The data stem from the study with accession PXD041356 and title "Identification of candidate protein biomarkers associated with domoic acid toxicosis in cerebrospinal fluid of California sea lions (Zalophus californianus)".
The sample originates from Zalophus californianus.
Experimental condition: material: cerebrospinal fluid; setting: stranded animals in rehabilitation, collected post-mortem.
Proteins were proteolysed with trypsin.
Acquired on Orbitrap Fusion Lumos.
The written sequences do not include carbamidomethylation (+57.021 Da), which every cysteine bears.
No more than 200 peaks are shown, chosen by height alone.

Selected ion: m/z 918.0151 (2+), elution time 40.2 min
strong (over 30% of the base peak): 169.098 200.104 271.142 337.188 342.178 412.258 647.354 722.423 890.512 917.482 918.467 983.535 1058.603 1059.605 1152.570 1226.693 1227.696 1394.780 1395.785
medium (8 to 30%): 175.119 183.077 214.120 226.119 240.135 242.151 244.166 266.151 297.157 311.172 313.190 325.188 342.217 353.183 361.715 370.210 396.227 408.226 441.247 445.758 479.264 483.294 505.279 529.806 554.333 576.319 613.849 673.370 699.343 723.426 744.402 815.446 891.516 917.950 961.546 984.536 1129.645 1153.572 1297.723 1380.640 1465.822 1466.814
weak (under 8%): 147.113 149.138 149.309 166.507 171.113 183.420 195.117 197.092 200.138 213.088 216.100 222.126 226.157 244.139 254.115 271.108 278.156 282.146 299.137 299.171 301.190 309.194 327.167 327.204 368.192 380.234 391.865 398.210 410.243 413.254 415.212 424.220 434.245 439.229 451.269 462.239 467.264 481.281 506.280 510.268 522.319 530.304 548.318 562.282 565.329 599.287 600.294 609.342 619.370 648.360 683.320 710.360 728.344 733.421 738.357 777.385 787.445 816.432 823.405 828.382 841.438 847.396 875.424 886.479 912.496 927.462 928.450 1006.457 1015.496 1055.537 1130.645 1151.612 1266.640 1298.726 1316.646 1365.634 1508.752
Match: AQAVAPAPAPAPAPAAAPAPK (0.99)
Modified residues: none | Mass error: +3.0 ppm | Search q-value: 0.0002 | Source protein: 60S ribosomal protein L29 (RPL29, A0A6J2CFE3) | Organism: Zalophus californianus | Order taken from the database: A1-Q2, P12-A13, P14-A15, P18-A19
Peaks accounted for:
147.113 y1
169.098 internal-AP
171.113 internal-AV
183.077 b2-NH3
200.104 b2
214.120 internal-AAA
226.157 y2-H2O
240.135 internal-APA
242.151 internal-AVA
244.166 y2
254.115 b3-NH3
266.151 internal-PAP
271.142 b3
299.171 internal-QAV
311.172 internal-APAA
337.188 internal-APAP
342.217 a4
353.183 b4-NH3
370.210 b4
408.226 internal-PAPAA
412.258 y4
413.254 a5
424.220 b5-NH3
434.245 internal-PAPAP
441.247 b5
445.758 y10^2+
479.264 internal-PAPAAA
481.281 y11^2+
483.294 y5
505.279 internal-PAPAPA
506.280 internal-PAPAPA 13C
529.806 y12^2+
530.304 y12^2+ 13C
554.333 y6
565.329 y13^2+
609.342 b7
613.849 y14^2+
722.423 y8
723.426 y8 13C
733.421 y17^2+
890.512 y10
891.516 y10 13C
961.546 y11
1058.603 y12
1059.605 y12 13C
1129.645 y13
1130.645 y13 13C
1226.693 y14
1227.696 y14 13C
1297.723 y15
1298.726 y15 13C
1394.780 y16
1395.785 y16 13C
1465.822 y17
1466.814 y17 13C